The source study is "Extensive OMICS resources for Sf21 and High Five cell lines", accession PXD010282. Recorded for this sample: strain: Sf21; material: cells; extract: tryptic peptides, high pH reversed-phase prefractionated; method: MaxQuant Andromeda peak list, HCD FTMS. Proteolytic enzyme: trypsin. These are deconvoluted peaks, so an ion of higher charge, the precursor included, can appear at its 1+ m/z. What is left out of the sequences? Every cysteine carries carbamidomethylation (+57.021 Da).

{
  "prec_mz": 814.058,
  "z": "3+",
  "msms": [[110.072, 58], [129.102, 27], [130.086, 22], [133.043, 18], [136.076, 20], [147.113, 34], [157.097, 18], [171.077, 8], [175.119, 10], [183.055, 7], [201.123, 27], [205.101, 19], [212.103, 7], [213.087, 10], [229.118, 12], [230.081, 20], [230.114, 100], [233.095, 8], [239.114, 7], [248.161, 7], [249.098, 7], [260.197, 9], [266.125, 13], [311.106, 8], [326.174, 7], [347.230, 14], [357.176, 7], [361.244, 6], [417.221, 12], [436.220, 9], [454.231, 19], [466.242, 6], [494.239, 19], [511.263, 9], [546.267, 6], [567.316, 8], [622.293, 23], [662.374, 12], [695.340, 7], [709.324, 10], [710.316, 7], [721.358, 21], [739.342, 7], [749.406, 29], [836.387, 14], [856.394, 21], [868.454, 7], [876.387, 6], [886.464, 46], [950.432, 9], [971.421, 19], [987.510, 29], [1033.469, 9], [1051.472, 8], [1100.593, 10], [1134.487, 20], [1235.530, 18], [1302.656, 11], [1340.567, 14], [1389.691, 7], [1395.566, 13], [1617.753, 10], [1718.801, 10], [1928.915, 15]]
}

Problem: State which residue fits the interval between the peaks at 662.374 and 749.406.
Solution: The residue matching the gap of 87.032 is serine (S), residue mass 87.032.

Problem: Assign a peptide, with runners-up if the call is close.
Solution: DLQHQVDNTSSDITHSSVESLK 99%

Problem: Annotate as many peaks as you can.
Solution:
- 147.113: y1
- 260.197: y2
- 347.230: y3
- 662.374: y6
- 749.406: y7
- 886.464: y8
- 987.510: y9
- 1100.593: y10
- 1302.656: y12
- 1389.691: y13
- 695.340: y13++
- 229.118: b2
- 357.176: b3
- 494.239: b4
- 622.293: b5
- 721.358: b6
- 836.387: b7
- 950.432: b8
- 1051.472: b9
- 1340.567: b12
- 129.102: y1-H2O
- 130.086: y1-NH3
- 868.454: y8-H2O
- 1928.915: y18-H2O
- 1033.469: b9-H2O
- 201.123: a2
- 466.242: a4
- 239.114: int(TH)
- 266.125: int(QH)
- 110.072: immonium H

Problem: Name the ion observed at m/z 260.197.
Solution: m/z: 260.197 | Ion: y2 | Description: the last 2 residues (LK), charge 1+

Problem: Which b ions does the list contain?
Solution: b2, b3, b4, b5, b6, b7, b8, b9 and b12.

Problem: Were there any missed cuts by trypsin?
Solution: No missed sites.